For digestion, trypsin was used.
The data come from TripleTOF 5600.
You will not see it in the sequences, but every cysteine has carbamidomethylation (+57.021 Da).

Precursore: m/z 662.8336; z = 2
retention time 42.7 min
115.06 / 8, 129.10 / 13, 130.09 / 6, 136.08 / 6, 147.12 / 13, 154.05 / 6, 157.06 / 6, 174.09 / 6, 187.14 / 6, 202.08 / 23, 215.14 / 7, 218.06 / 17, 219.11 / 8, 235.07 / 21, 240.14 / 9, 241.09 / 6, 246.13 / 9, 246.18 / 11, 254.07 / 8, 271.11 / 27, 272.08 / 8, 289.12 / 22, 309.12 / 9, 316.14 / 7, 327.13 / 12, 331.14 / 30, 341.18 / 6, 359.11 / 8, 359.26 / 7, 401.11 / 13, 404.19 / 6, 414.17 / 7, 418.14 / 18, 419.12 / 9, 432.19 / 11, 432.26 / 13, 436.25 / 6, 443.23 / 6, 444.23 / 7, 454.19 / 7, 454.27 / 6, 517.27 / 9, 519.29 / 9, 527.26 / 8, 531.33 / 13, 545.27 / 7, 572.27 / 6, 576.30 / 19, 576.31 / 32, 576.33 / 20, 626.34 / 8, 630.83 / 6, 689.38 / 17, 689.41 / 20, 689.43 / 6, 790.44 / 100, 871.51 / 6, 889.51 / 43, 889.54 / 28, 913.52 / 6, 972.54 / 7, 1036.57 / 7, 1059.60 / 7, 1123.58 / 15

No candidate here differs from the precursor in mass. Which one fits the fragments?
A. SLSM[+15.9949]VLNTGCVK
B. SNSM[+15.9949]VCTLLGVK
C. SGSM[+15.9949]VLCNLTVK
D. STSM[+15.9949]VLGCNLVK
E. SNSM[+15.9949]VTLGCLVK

SNSM[+15.9949]VTLGCLVK, option E.

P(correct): 99%
Labelled peaks:
| m/z | ion |
|---|---|
| 130.09 | y1-NH3 |
| 147.12 | y1 |
| 174.09 | a2 |
| 187.14 | internal TL-CO |
| 202.08 | b2 |
| 215.14 | internal TL |
| 235.07 | internal SM[+15.9949] |
| 246.18 | y2 |
| 271.11 | b3-H2O |
| 272.08 | b3-NH3 |
| 289.12 | b3 |
| 331.14 | internal LGC |
| 359.26 | y3 |
| 418.14 | b4-H2O |
| 419.12 | b4-NH3 |
| 432.19 | internal TLGC |
| 436.25 | y8-H2O++ |
| 519.29 | y4 |
| 576.31 | y5 |
| 630.83 | prec-CH4SO++ |
| 689.41 | y6 |
| 790.44 | y7 |
| 871.51 | y8-H2O |
| 889.51 | y8 |
| 1036.57 | y9 |
| 1123.58 | y10 |